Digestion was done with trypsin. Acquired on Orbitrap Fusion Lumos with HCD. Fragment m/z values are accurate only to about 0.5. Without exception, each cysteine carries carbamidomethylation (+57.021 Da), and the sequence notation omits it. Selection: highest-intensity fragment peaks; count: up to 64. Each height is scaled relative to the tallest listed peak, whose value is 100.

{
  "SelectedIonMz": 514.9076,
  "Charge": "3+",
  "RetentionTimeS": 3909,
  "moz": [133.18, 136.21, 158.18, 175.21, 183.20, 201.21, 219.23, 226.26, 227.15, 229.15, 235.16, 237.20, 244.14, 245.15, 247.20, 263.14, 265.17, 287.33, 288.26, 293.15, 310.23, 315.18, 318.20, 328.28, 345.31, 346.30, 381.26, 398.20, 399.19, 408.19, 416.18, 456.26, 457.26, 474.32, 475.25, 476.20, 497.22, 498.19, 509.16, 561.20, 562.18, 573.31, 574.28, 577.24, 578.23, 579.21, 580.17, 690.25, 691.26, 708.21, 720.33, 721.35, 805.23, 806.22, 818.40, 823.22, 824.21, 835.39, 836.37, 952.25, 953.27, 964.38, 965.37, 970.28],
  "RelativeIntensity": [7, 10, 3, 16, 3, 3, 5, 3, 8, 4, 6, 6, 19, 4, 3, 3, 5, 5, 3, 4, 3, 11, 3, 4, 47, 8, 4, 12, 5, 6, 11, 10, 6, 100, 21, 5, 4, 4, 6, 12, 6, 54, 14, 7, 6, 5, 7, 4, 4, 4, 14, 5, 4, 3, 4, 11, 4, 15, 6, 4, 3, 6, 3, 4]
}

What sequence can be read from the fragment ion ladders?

Precursor m/z = 514.9076, charge = 3+, neutral mass = 1541.701 Da.

y ions read from the C-terminal end; the starting point is water plus a proton (19.018):
y1 175.21: +156.19 = R
y3 345.31: +170.10 = a gap that may be A + V, or G + L/I (this step gives no order)
y4 474.32: +129.01 = E
y5 573.31: +98.99 = V
y6 720.33: +147.02 = F
y7 835.39: +115.06 = D
y8 964.38: +128.99 = E
MH+ exceeds the last y ion by 578.33, corresponding to a gap, not read here

b ions read from the N-terminal end; the starting point is a proton (1.007):
b2 244.14: +243.13 = a gap that may be D + K/Q, or E + N, or G + W, or R + S (this step gives no order)
b3 315.18: +71.04 = A
b4 416.18: +101.00 = T
b6 708.21: +292.03 = a gap that may be E + Y (this step gives no order)
b7 823.22: +115.01 = D
b8 970.28: +147.06 = F

Given the precursor mass, the b ion at 416.18 and the y ion at 964.38 break bonds that are 163.16 apart: Y

These singly charged ions give only part of the sequence: <gap 243.13>ATYEDFVE<gap 170.10>R.

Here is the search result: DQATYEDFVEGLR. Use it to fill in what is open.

Gap 243.13 -> DQ (243.086)
Gap 170.10 -> GL (170.106)
Calculated mass 1541.700 Da; observed 1541.701 Da.

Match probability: 99%
Annotation:
136.21 Imm-Y
175.21 y1
244.14 b2
315.18 b3
345.31 y3
398.20 b4-H2O
416.18 b4
456.26 y4-H2O
474.32 y4
475.25 y4 13C
561.20 b5-H2O
573.31 y5
574.28 y5 13C
708.21 b6
720.33 y6
721.35 y6 13C
823.22 b7
824.21 b7 13C
835.39 y7
836.37 y7 13C
964.38 y8
965.37 y8 13C
970.28 b8